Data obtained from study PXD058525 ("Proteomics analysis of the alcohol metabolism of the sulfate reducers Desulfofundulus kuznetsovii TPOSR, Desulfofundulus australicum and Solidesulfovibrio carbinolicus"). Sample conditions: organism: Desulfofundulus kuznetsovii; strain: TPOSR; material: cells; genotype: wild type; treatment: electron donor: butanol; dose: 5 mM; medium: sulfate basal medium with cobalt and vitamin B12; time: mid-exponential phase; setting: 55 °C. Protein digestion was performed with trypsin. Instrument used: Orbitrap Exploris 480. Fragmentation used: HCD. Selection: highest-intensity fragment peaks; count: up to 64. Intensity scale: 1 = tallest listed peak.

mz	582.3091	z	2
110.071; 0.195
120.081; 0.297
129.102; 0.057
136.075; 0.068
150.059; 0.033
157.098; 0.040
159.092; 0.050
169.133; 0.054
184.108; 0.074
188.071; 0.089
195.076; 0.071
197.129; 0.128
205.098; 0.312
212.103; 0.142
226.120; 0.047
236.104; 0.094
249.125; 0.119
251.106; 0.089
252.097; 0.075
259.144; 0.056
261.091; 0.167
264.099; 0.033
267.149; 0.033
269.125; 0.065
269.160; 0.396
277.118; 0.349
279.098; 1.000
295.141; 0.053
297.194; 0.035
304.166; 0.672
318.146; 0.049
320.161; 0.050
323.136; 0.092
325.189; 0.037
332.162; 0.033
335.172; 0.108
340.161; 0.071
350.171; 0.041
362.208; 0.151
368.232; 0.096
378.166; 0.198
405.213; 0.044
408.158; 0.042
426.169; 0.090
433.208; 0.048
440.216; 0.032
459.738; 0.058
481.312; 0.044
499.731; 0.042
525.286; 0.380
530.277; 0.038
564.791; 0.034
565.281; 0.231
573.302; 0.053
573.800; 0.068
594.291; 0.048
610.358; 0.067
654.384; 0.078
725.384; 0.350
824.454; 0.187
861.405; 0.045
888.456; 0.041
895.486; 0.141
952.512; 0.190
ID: NPGAVDEIVHL (confidence 0.99)
Chemical formula: C51H82N14O17; Share of listed intensity explained: 35%; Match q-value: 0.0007
Assignments: 110.071 is immonium H, 184.108 is a2, 195.076 is b2-NH3, 212.103 is b2, 226.120 is int(PGA), 252.097 is b3-NH3, 269.125 is b3, 269.160 is y2, 323.136 is b4-NH3, 325.189 is int(PGAV), 340.161 is b4, 368.232 is y3, 440.216 is int(PGAVD), 481.312 is y4, 525.286 is y10++, 573.302 is parent-H2O++, 573.800 is parent-NH3++, 610.358 is y5, 725.384 is y6, 824.454 is y7, 895.486 is y8, 952.512 is y9